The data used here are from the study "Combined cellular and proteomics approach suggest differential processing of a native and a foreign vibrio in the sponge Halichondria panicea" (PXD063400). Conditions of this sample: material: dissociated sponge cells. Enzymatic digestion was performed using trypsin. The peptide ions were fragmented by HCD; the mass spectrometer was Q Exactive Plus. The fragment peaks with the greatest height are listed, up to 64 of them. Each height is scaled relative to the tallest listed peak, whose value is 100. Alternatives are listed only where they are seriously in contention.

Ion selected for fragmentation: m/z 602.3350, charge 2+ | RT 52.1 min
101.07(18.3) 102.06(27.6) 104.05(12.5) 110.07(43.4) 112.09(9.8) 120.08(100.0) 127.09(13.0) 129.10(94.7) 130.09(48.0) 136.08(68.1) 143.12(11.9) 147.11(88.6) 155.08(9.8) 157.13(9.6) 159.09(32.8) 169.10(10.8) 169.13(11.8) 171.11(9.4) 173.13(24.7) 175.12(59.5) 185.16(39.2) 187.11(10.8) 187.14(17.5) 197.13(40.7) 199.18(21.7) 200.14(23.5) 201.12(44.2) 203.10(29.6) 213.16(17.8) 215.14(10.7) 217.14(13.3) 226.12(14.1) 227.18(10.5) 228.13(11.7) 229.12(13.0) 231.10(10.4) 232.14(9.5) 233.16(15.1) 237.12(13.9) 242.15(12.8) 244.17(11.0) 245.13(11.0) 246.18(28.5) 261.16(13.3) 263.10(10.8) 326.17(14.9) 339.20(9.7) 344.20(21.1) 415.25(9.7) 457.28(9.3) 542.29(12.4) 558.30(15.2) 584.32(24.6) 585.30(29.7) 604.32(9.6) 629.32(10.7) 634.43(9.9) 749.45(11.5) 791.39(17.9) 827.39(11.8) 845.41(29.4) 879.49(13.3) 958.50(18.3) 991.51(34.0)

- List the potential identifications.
  (pyro)-QLTEDKFIVK - very strong, 99%

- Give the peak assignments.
  imm(Q) 101.07 | imm(E) 102.06 | imm(F) 120.08 | y1-18 129.10 | y1-17 130.09 | y1 147.11 | a2 197.13 | y2 246.18 | b3 326.17 | y5 634.43 | y6 749.45 | b7-18 827.39 | b7 845.41

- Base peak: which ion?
  That's imm(F) at m/z 120.08, in other words the immonium ion of phenylalanine.

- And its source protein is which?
  26S proteasome regulatory subunit 10B (A0A3S8NV04), residues 67 to 76.

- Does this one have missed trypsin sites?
  1 missed, following K6.